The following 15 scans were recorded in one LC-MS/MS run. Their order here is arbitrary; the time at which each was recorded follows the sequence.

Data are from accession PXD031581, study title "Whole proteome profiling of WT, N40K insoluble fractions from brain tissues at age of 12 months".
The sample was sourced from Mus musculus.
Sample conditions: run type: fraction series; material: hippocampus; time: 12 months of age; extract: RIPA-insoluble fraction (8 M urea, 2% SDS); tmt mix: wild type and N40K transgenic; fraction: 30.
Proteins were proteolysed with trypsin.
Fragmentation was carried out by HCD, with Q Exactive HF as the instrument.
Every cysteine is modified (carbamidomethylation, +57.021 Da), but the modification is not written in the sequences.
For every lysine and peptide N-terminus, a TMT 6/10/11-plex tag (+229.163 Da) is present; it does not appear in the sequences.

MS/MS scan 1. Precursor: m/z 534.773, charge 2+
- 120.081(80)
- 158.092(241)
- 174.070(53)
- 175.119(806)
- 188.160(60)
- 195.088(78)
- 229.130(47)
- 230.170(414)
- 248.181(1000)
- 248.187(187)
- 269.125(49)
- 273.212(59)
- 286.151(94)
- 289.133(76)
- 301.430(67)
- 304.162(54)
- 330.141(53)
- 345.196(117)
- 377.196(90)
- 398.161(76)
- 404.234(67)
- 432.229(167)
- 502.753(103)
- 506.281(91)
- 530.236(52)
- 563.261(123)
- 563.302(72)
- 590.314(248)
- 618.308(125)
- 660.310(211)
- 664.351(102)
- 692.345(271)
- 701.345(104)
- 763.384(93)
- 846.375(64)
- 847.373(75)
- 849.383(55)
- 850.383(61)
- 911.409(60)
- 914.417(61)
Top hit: FEGEAMR
Estimated probability: 0.99
Lower-ranked matches: none found
Marked peaks:
y1: 175.119
y3: 377.196
y5: 563.261
b2: 506.281
b3: 563.302
b4: 692.345
b5: 763.384
y1-NH3: 158.092
y2-NH3: 289.133
a4: 664.351
imm. F: 120.081
tag ion: 230.170
RT: 28.1 min

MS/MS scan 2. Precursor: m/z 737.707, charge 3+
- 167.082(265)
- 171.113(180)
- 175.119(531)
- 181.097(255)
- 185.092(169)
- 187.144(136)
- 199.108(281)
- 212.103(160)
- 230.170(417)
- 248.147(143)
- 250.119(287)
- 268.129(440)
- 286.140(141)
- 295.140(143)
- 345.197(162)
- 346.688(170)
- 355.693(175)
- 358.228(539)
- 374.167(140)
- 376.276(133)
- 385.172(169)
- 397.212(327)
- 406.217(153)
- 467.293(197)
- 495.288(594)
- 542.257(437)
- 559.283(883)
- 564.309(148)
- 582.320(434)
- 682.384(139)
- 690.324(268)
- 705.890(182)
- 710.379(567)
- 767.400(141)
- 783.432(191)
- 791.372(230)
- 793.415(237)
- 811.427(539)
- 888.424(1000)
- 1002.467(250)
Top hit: QHSQTPSTLNPTMPASER
Estimated probability: 0.99
Lower-ranked matches: none found
Marked peaks:
y1: 175.119
y5: 559.283
y6: 690.324
y7: 791.372
y8: 888.424
y9: 1002.467
b1: 358.228
b2: 495.288
b2²⁺: 248.147
b3: 582.320
b4: 710.379
b4²⁺: 355.693
b5: 811.427
b5²⁺: 406.217
y3-NH3: 374.167
y5-NH3: 542.257
b3-H2O: 564.309
b4-H2O²⁺: 346.688
b5-H2O: 793.415
b5-H2O²⁺: 397.212
a2: 467.293
a4: 682.384
a5: 783.432
internal PS-H2O: 167.082
internal TP-CO: 171.113
internal TP-H2O: 181.097
internal PS: 185.092
internal TP: 199.108
internal NP: 212.103
internal TPS-H2O: 268.129
internal TPS: 286.140
internal PASE: 385.172
tag ion: 230.170
RT: 29.2 min

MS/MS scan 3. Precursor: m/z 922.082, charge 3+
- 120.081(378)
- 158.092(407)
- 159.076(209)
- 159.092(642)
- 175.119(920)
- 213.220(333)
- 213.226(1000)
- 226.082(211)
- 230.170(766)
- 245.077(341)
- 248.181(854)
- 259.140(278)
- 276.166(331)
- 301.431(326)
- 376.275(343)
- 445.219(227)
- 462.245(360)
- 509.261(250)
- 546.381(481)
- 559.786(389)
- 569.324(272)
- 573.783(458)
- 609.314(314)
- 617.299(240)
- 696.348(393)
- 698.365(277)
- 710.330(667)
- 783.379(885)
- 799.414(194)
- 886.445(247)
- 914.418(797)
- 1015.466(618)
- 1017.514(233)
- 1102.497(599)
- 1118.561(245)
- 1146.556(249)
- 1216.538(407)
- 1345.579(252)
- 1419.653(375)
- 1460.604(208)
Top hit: AREETSNESADENSTMSSFWTR
Estimated probability: 0.99
Lower-ranked matches: none found
Marked peaks:
y1: 175.119
y2: 276.166
y3: 462.245
y4: 609.314
y5: 696.348
y6: 783.379
y7: 914.418
y8: 1015.466
y9: 1102.497
y10: 1216.538
y11: 1345.579
y12: 1460.604
b7: 1017.514
b7²⁺: 509.261
b8: 1146.556
b8²⁺: 573.783
b9²⁺: 617.299
b11: 1419.653
b11²⁺: 710.330
y1-NH3: 158.092
y2-NH3: 259.140
y3-NH3: 445.219
b3-NH3: 569.324
b4-NH3: 698.365
b5-NH3: 799.414
b6-NH3: 886.445
a8: 1118.561
internal SA: 159.076
internal DE: 245.077
imm. F: 120.081
imm. W: 159.092
tag ion: 230.170
RT: 45.7 min

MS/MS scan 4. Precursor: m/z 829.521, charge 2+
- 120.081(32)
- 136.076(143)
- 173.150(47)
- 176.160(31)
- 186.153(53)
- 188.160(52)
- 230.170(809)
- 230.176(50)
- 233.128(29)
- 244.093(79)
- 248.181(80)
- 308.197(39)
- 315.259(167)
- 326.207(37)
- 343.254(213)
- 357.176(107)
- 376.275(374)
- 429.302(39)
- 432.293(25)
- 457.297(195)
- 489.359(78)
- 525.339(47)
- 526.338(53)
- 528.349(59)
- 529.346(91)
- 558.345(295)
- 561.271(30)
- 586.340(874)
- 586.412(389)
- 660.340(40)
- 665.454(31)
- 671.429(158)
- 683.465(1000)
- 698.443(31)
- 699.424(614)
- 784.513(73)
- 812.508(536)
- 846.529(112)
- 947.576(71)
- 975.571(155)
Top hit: LNEILYPPLK
Estimated probability: 0.99
Lower-ranked matches: none found
Marked peaks:
y1: 376.275
y2: 489.359
y3: 586.412
y4: 683.465
y5: 846.529
b1: 343.254
b2: 457.297
b3: 586.340
b4: 699.424
b5: 812.508
b6: 975.571
y4-H2O: 665.454
a1: 315.259
a2: 429.302
a3: 558.345
a4: 671.429
a5: 784.513
a6: 947.576
internal NE: 244.093
internal PPL: 308.197
internal NEI: 357.176
imm. Y: 136.076
tag ion: 230.170
RT: 91.8 min

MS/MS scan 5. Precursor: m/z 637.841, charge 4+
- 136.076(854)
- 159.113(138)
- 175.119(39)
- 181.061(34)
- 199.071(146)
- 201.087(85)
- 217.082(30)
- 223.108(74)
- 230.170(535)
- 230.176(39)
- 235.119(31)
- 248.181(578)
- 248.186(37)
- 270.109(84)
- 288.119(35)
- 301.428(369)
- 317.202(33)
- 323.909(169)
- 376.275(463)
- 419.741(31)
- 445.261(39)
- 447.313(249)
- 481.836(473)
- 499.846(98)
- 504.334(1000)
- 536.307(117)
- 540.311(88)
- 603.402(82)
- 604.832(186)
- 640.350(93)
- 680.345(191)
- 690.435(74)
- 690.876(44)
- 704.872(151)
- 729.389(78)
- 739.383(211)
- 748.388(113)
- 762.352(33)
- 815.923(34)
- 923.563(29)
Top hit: ERHVSIQEAESYAESVGAK
Estimated probability: 0.99
Lower-ranked matches: none found
Marked peaks:
y1: 376.275
y2: 447.313
y3: 504.334
y4: 603.402
y5: 690.435
b5²⁺: 419.741
b7²⁺: 540.311
b8²⁺: 604.832
b9²⁺: 640.350
b10²⁺: 704.872
b11²⁺: 748.388
b11-H2O²⁺: 739.383
internal ES-H2O: 199.071
internal EA: 201.087
internal ES: 217.082
internal AES-H2O: 270.109
internal AES: 288.119
imm. Y: 136.076
tag ion: 230.170
RT: 62.3 min

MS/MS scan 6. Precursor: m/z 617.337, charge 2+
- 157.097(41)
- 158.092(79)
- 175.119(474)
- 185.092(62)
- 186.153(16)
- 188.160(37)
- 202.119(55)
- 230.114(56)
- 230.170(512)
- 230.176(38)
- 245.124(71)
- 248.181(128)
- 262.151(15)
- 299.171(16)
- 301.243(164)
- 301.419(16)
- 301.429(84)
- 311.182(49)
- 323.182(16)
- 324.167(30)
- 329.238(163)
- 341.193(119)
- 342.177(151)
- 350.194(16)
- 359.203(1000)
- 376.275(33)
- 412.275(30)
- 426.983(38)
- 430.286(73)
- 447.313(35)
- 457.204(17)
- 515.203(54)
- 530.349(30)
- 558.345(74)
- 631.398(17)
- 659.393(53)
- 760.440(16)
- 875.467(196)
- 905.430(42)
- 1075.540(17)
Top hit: VTQTTDPSR
Estimated probability: 0.99
Lower-ranked matches: none found
Marked peaks:
y1: 175.119
y2: 262.151
y3: 359.203
y8: 905.430
b1: 329.238
b2: 430.286
b3: 558.345
b4: 659.393
b5: 760.440
b6: 875.467
y1-NH3: 158.092
y2-NH3: 245.124
y3-H2O: 341.193
y3-NH3: 342.177
y4-NH3: 457.204
b2-H2O: 412.275
a1: 301.243
a3: 530.349
a4: 631.398
internal PS-CO: 157.097
internal PS: 185.092
internal TQ-CO: 202.119
internal TQ: 230.114
tag ion: 230.170
RT: 17.8 min

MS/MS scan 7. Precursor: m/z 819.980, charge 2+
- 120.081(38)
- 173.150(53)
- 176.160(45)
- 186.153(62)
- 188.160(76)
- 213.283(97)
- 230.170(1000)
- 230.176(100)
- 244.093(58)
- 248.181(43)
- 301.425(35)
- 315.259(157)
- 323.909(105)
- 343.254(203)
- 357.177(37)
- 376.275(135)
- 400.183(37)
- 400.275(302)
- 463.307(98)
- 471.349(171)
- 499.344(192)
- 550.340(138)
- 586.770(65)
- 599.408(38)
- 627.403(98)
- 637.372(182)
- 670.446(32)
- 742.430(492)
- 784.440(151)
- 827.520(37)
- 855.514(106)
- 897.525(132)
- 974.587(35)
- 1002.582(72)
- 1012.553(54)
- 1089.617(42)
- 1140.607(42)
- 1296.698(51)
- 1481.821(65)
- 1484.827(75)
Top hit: LGVQDLFSSSK
Estimated probability: 0.99
Lower-ranked matches: none found
Marked peaks:
y1: 376.275
y2: 463.307
y3: 550.340
y4: 637.372
y5: 784.440
y6: 897.525
y7: 1012.553
y8: 1140.607
y10: 1296.698
b1: 343.254
b2: 400.275
b3: 499.344
b4: 627.403
b5: 742.430
b6: 855.514
b7: 1002.582
b8: 1089.617
a1: 315.259
a3: 471.349
a4: 599.408
a6: 827.520
a7: 974.587
internal QD: 244.093
internal QDL: 357.177
internal GVQD: 400.183
imm. F: 120.081
tag ion: 230.170
RT: 87.3 min

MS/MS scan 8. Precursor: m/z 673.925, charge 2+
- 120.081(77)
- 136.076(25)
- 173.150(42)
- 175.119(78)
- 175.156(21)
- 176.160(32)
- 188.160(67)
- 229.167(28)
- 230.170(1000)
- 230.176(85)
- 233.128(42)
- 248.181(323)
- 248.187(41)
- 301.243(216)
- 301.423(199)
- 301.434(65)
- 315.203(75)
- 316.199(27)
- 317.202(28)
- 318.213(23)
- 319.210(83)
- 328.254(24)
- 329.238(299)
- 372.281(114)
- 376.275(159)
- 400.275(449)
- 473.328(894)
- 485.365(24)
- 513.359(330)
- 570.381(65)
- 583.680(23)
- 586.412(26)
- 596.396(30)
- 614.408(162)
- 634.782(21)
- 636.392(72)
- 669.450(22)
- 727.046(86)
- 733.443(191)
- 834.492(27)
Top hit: VALTPYPK
Estimated probability: 0.99
Lower-ranked matches: none found
Marked peaks:
y1: 376.275
y2: 473.328
y3: 636.392
y4: 733.443
y5: 834.492
b1: 329.238
b2: 400.275
b3: 513.359
b4: 614.408
b4-H2O: 596.396
a1: 301.243
a2: 372.281
a3: 485.365
a4: 586.412
imm. Y: 136.076
tag ion: 230.170
RT: 55.5 min

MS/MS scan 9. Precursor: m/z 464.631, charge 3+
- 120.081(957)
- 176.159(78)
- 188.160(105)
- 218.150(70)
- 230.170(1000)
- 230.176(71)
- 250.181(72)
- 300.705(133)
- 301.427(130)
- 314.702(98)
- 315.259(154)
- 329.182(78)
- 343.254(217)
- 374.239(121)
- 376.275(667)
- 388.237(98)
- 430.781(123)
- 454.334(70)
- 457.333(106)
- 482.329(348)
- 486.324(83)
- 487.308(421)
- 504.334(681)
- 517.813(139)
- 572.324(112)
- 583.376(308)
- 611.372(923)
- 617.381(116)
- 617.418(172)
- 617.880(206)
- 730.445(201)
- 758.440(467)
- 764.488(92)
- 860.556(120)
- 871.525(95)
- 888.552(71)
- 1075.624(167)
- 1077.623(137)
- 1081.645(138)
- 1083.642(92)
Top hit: IREFIQK
Estimated probability: 0.90
Lower-ranked matches: IREFLQK [0.10]
Marked peaks (top candidate):
y1: 376.275
y2: 504.334
y3: 617.418
y4: 764.488
b1: 343.254
b2²⁺: 250.181
b3²⁺: 314.702
b4²⁺: 388.237
b5: 888.552
y2-H2O: 486.324
y2-NH3: 487.308
b2-NH3: 482.329
b3-NH3: 611.372
b4-NH3: 758.440
b5-NH3: 871.525
a1: 315.259
a5: 860.556
imm. F: 120.081
tag ion: 230.170
RT: 49.3 min

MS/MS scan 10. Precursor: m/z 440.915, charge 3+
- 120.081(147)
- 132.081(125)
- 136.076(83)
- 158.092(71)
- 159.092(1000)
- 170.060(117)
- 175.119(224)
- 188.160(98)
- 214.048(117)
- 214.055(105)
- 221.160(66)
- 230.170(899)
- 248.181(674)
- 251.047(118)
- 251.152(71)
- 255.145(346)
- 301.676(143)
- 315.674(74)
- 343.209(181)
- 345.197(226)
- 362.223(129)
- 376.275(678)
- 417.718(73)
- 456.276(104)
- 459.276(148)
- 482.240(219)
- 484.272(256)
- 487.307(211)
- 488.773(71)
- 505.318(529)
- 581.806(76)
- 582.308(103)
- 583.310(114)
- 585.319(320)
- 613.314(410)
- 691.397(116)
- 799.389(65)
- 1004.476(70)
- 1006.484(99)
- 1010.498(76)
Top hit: DREGEEK
Estimated probability: 0.90
Lower-ranked matches: none found
Marked peaks:
y1: 376.275
y2: 505.318
b1: 345.197
b2²⁺: 251.152
b3²⁺: 315.674
y2-H2O: 487.307
b2-NH3: 484.272
b3-NH3: 613.314
tag ion: 230.170
RT: 23.6 min

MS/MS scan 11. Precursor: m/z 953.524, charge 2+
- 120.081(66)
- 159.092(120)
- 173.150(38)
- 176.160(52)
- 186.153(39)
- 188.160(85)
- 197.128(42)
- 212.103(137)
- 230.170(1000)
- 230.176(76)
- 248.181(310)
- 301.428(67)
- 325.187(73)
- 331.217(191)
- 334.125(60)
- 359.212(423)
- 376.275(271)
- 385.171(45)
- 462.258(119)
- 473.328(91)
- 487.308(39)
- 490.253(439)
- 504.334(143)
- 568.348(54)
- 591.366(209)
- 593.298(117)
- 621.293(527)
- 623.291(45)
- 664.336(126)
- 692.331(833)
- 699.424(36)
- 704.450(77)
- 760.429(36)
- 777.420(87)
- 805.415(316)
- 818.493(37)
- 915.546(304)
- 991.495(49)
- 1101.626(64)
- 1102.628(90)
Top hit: EMMAIWPNLSQK
Estimated probability: 0.99
Lower-ranked matches: none found
Marked peaks:
y1: 376.275
y2: 504.334
y3: 591.366
y4: 704.450
y5: 818.493
y6: 915.546
y7: 1101.626
b1: 359.212
b2: 490.253
b3: 621.293
b4: 692.331
b5: 805.415
b6: 991.495
y2-NH3: 487.308
a1: 331.217
a2: 462.258
a3: 593.298
a4: 664.336
a5: 777.420
internal PN: 212.103
internal PNL: 325.187
internal MMA: 334.125
imm. W: 159.092
tag ion: 230.170
RT: 91.9 min

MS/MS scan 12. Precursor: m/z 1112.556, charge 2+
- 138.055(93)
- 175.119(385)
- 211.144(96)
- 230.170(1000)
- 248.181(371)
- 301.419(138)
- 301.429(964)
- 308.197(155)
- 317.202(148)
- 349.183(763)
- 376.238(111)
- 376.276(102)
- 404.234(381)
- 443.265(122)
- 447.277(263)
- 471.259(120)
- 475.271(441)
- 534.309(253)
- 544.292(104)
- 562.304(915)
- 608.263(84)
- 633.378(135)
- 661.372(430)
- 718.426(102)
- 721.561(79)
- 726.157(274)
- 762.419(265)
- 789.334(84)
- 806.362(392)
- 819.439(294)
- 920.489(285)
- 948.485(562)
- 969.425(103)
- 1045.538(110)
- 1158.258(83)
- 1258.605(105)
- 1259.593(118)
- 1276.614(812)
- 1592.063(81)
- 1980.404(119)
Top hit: SSASVTGEPPLYPTGSDSSR
Estimated probability: 0.99
Lower-ranked matches: none found
Marked peaks:
y1: 175.119
y3: 349.183
y6: 608.263
y8: 806.362
y9: 969.425
y12: 1276.614
b1: 317.202
b2: 404.234
b3: 475.271
b4: 562.304
b5: 661.372
b6: 762.419
b7: 819.439
b8: 948.485
b9: 1045.538
y8-NH3: 789.334
y12-H2O: 1258.605
y12-NH3: 1259.593
b4-H2O: 544.292
a2: 376.238
a3: 447.277
a4: 534.309
a5: 633.378
a8: 920.489
internal PL: 211.144
internal PPL: 308.197
internal PPLY: 471.259
tag ion: 230.170
RT: 43.0 min

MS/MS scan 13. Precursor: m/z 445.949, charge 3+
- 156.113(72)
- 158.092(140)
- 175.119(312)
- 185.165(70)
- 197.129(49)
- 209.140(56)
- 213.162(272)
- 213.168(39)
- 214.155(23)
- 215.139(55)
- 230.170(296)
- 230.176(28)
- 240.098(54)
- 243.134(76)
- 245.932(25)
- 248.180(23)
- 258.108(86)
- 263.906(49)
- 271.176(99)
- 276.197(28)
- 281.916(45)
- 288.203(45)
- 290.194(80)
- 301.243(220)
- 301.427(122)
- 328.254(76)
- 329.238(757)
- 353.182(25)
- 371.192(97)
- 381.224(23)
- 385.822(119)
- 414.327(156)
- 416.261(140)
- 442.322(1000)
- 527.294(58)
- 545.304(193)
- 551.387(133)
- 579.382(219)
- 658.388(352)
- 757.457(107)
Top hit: VLHVLEQIR
Estimated probability: 0.99
Lower-ranked matches: none found
Marked peaks:
y1: 175.119
y2: 288.203
y3: 416.261
y4: 545.304
y5: 658.388
y6: 757.457
b1: 329.238
b2: 442.322
b3: 579.382
b3²⁺: 290.194
y1-NH3: 158.092
y2-NH3: 271.176
y4-H2O: 527.294
a1: 301.243
a2: 414.327
a3: 551.387
internal VL-CO: 185.165
internal VL: 213.162
internal LE-CO: 215.139
internal EQ-H2O: 240.098
internal LE: 243.134
internal EQ: 258.108
internal LEQ-H2O: 353.182
internal LEQ: 371.192
tag ion: 230.170
RT: 69.4 min

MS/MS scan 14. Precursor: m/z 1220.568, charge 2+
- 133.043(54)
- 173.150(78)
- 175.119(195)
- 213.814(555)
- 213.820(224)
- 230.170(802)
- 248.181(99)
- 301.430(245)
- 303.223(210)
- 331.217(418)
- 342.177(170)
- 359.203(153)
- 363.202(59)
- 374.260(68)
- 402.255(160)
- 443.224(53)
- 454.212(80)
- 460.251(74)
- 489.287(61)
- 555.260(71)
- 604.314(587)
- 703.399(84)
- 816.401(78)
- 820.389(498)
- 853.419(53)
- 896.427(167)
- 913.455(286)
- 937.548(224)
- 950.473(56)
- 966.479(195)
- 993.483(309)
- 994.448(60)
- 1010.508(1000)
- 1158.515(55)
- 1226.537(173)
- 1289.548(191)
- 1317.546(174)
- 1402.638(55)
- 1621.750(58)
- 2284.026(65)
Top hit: TASDTDSSYCIPPPAGMTPSR
Estimated probability: 0.99
Lower-ranked matches: none found
Marked peaks:
y1: 175.119
y3: 359.203
y4: 460.251
y8: 816.401
y9: 913.455
y10: 1010.508
b1: 331.217
b2: 402.255
b3: 489.287
b4: 604.314
b6: 820.389
b8: 994.448
b10: 1317.546
y3-NH3: 342.177
y4-NH3: 443.224
y9-NH3: 896.427
y10-NH3: 993.483
a1: 303.223
a2: 374.260
a10: 1289.548
internal PPPA: 363.202
internal PPAGM: 454.212
internal PPAGMT: 555.260
imm. C(cam): 133.043
tag ion: 230.170
RT: 50.6 min

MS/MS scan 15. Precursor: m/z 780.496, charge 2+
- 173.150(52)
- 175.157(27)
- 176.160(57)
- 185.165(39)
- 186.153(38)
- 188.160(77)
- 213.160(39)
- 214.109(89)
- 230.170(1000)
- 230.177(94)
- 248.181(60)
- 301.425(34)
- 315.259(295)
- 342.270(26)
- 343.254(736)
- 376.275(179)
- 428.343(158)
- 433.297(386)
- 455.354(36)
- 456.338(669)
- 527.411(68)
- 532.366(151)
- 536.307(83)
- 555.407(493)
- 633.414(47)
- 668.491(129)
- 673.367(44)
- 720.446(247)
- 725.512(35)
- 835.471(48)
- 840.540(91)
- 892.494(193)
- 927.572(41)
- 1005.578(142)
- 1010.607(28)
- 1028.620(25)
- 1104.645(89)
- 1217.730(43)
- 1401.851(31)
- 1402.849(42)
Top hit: LIVIGDSTVGK
Estimated probability: 0.99
Lower-ranked matches: none found
Marked peaks:
y1: 376.275
y2: 433.297
y3: 532.366
y4: 633.414
y5: 720.446
y6: 835.471
y7: 892.494
y8: 1005.578
y9: 1104.645
y10: 1217.730
b1: 343.254
b2: 456.338
b3: 555.407
b4: 668.491
b5: 725.512
b6: 840.540
b7: 927.572
b8: 1028.620
b8-H2O: 1010.607
a1: 315.259
a2: 428.343
a3: 527.411
internal IV-CO: 185.165
internal IV: 213.160
tag ion: 230.170
RT: 81.7 min